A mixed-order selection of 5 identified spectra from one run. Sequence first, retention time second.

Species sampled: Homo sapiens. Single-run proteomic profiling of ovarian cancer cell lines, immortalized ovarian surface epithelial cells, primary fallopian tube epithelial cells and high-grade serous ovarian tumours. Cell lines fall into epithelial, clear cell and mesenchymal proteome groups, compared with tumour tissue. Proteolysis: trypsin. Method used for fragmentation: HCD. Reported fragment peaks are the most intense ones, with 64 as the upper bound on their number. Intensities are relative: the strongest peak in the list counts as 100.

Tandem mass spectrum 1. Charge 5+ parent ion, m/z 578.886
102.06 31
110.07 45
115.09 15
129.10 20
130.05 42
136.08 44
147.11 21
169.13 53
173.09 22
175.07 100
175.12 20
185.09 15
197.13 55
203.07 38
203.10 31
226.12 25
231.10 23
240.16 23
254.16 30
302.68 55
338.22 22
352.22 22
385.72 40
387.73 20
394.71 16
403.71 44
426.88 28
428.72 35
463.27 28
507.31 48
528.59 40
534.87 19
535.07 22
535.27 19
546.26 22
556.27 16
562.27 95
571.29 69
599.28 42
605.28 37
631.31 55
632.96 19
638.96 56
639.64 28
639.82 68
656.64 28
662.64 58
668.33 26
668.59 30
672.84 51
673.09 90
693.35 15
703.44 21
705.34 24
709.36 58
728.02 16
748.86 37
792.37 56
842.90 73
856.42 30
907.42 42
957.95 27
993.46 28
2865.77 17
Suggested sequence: DSPGRPVPVATETSSMHGANETPSGRPR, probability 99%
Interpreted peaks: 175.07 a2, 562.27 y16+++, 842.90 y16++, 571.29 y11++, 639.82 y12++, 662.64 y19+++, 709.36 b7, 638.96 y18+++, 792.37 y15++, 631.31 y12-NH3++, 197.13 internal PV, 169.13 internal PV-CO, 110.07 imm H, 403.71 b8++, 907.42 y17++, 528.59 y15+++, 385.72 y7++, 203.07 b2, 748.86 y14++, 605.28 y17+++, 203.10 internal TE-CO, 102.06 imm E, 426.88 y12+++, 993.46 y19++, 957.95 y18++, 705.34 y13++, 231.10 internal TE, 173.09 internal AT, 175.12 y1, 394.71 b8-H2O++, 728.02 y21+++, 185.09 internal SP
tR = 80.5 min

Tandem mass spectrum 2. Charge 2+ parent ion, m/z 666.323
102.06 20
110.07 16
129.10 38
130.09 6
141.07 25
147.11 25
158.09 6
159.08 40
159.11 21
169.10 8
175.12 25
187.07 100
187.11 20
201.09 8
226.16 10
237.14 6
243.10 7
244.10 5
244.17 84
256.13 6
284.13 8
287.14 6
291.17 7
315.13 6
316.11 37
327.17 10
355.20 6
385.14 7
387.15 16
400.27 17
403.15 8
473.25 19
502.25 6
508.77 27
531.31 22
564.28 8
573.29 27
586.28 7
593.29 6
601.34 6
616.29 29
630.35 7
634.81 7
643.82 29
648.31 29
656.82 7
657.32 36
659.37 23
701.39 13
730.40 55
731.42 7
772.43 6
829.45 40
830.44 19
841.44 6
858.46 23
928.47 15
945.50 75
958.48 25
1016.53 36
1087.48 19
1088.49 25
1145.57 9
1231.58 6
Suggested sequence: GEEASQAQMRPK, probability 99%
Interpreted peaks: 187.07 b2, 244.17 y2, 945.50 y8, 730.40 y6, 159.08 a2, 129.10 y1-H2O, 316.11 b3, 1016.53 y9, 657.32 precursor-H2O++, 573.29 y10++, 508.77 y9++, 1088.49 b10, 147.11 y1, 659.37 y5, 858.46 y7, 531.31 y4, 102.06 imm E, 473.25 y8++, 400.27 y3, 387.15 b4, 928.47 y8-NH3, 226.16 y2-H2O, 1145.57 y10, 564.28 y10-H2O++, 201.09 internal EA, 841.44 y7-NH3, 287.14 internal ASQ, 130.09 y1-NH3
tR = 27.0 min

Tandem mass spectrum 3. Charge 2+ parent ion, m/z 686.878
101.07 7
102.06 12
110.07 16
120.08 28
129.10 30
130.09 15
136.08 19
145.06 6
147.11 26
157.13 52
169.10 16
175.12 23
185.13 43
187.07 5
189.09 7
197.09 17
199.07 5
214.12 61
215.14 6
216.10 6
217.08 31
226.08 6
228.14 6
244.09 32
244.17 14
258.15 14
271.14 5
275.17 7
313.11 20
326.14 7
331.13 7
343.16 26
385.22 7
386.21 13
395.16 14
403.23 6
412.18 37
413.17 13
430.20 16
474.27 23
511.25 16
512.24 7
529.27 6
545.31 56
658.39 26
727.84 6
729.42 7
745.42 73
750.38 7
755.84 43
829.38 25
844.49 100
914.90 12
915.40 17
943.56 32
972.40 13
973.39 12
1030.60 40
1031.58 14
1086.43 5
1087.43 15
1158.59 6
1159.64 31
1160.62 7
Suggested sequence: VNESVVSIAAQQK, probability 99%
Interpreted peaks: 844.49 y8, 745.42 y7, 214.12 b2, 545.31 y5, 157.13 internal IA-CO, 185.13 internal IA, 1030.60 y10, 412.18 b4-H2O, 244.09 internal NE, 943.56 y9, 1159.64 y11, 217.08 internal ES, 129.10 y1-H2O, 343.16 b3, 147.11 y1, 658.39 y6, 474.27 y4, 313.11 internal NES-H2O, 197.09 b2-NH3, 430.20 b4, 511.25 b5-H2O, 130.09 y1-NH3, 258.15 y2-NH3, 413.17 b4-NH3, 386.21 y3-NH3, 102.06 imm E, 512.24 b5-NH3, 331.13 internal NES, 101.07 imm Q, 326.14 b3-NH3, 189.09 internal ES-CO, 385.22 y3-H2O, 275.17 y2, 529.27 b5, 403.23 y3, 226.08 internal NE-H2O, 216.10 internal NE-CO, 199.07 internal ES-H2O, 271.14 internal AAQ
tR = 102.4 min

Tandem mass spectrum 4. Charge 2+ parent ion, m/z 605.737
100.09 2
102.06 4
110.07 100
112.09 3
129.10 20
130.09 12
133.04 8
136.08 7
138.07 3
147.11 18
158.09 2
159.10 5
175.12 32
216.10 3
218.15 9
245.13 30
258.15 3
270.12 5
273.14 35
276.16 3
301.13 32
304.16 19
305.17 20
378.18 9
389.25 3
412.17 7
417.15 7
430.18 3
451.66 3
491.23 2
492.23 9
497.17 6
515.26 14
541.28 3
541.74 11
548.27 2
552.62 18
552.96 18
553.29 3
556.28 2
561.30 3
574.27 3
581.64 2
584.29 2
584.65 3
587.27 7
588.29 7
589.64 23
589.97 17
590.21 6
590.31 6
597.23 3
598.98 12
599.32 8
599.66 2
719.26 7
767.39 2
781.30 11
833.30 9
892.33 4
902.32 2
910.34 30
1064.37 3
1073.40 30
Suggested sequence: HYEC[Carbamidomethyl]ENC[Carbamidomethyl]AK, probability 99%
Interpreted peaks: 110.07 imm H, 273.14 a2, 301.13 b2, 910.34 y7, 1073.40 y8, 129.10 y1-H2O, 147.11 y1, 130.09 y1-NH3, 781.30 y6, 378.18 y3, 833.30 b6, 492.23 y4, 218.15 y2, 133.04 imm C(cam), 417.15 b6++, 719.26 b5, 412.17 b3-H2O, 136.08 imm Y, 590.21 b4, 497.17 b7++, 892.33 y7-H2O, 102.06 imm E, 1064.37 b8, 430.18 b3, 597.23 precursor-NH3++
tR = 15.9 min

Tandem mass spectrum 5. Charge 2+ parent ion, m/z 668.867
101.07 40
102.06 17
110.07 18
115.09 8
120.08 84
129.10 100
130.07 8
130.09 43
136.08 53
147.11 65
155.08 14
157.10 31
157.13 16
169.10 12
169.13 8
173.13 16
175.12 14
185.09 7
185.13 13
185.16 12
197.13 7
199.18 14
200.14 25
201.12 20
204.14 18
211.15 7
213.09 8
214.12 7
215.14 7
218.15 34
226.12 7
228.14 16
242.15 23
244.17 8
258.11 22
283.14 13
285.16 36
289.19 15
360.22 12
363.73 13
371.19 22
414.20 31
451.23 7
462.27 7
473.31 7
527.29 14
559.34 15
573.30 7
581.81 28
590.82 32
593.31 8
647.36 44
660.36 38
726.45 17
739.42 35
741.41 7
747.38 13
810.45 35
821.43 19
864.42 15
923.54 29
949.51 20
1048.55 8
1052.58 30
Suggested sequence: [Carbamyl]-IQELAHELAAAK, probability 99%
Interpreted peaks: 129.10 a1, 147.11 y1, 130.09 y1-NH3, 101.07 imm Q, 660.36 precursor-NH3++, 285.16 b2, 739.42 y7, 810.45 y8, 218.15 y2, 590.82 y11++, 157.10 b1, 414.20 b3, 1052.58 y10, 923.54 y9, 581.81 y11-H2O++, 200.14 y2-H2O, 371.19 internal QEL, 258.11 internal QE, 201.12 y2-NH3, 110.07 imm H, 102.06 imm E, 157.13 internal LA-CO, 864.42 b7, 289.19 y3, 527.29 b4, 185.13 internal LA, 360.22 y4, 1048.55 b9, 473.31 y5, 214.12 internal AAA, 462.27 y9++, 451.23 internal ELAH
tR = 229.0 min